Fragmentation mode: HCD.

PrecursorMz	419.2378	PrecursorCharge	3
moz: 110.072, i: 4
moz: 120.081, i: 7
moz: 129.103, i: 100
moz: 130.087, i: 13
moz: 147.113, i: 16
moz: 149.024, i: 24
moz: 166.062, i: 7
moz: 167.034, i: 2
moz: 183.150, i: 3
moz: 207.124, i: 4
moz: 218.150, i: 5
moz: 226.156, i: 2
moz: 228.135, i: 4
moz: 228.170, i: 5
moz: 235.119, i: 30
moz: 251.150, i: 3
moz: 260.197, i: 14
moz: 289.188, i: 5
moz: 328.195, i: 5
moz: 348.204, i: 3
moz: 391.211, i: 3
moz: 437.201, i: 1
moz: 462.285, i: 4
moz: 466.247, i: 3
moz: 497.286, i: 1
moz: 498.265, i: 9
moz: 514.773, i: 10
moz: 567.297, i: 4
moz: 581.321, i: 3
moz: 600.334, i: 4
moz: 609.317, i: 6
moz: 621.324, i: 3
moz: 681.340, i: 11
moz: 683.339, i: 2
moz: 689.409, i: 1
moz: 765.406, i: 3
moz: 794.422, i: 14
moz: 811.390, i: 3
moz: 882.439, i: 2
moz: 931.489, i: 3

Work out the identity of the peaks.
y1 +K at 147.113; y2 +A at 218.150; y3 +A at 289.188; y5 +FM at 567.297; y6 +N at 681.340; y7 +I at 794.422; y8 +H at 931.489; y8^2+ at 466.247; y9^2+ +P at 514.773; b2 +VK at 228.170; b4 +PH at 462.285; b6 +IN at 689.409; y1-H2O at 129.103; y1-NH3 at 130.087; internal PHI at 348.204; internal PHINF at 609.317; imm. H at 110.072; imm. F at 120.081

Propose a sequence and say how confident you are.
VKPHINFMAAK, probability 0.99

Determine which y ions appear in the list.
y1, y2, y3, y5, y6, y7, y8 and y9.

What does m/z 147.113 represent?
m/z 147.113 is due to y1, that is, the last residue (K), charge 1+.

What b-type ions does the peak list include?
b2, b4 and b6.